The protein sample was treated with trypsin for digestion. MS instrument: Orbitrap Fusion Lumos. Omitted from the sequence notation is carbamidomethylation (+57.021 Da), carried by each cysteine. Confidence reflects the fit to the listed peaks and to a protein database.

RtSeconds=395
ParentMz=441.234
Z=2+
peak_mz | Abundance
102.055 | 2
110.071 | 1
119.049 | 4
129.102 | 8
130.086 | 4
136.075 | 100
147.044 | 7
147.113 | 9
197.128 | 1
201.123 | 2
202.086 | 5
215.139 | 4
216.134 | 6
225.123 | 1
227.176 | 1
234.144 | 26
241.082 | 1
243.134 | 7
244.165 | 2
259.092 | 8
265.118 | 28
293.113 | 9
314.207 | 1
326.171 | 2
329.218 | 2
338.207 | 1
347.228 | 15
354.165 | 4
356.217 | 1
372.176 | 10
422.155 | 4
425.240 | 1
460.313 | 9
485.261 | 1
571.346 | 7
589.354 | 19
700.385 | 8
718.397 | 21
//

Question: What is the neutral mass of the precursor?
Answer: 880.453 Da, found by subtracting 1.00728 from the m/z and multiplying the difference by 2.

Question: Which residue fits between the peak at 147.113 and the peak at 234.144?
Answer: The spacing of 87.031 matches serine (S), whose residue mass is 87.032.

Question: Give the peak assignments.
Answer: y1 +K 147.11; y2 +S 234.14; y3 +L 347.23; y4 +L 460.31; y5 +E 589.35; y6 +E 718.40; b2 +YE 293.11; b3 +E 422.16; y1-18 129.10; y1-17 130.09; y2-18 216.13; y3-18 329.22; y5-18 571.35; y6-18 700.39; a2 265.12; internal LS 201.12; internal EL-28 215.14; internal EL-18 225.12; internal LL 227.18; internal EE-18 241.08; internal EL 243.13; internal EE 259.09; internal LLS 314.21; internal ELL-18 338.21; internal EEL-18 354.17; internal ELL 356.22; internal EEL 372.18; internal EELL 485.26; E immonium 102.06; Y immonium 136.08

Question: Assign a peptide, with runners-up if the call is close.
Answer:
1) YEELLSK (99%)

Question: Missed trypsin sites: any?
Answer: No.

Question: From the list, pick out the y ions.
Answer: y1, y2, y3, y4, y5 and y6.

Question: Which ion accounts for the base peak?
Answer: It is Y immonium at m/z 136.075: the immonium ion of tyrosine.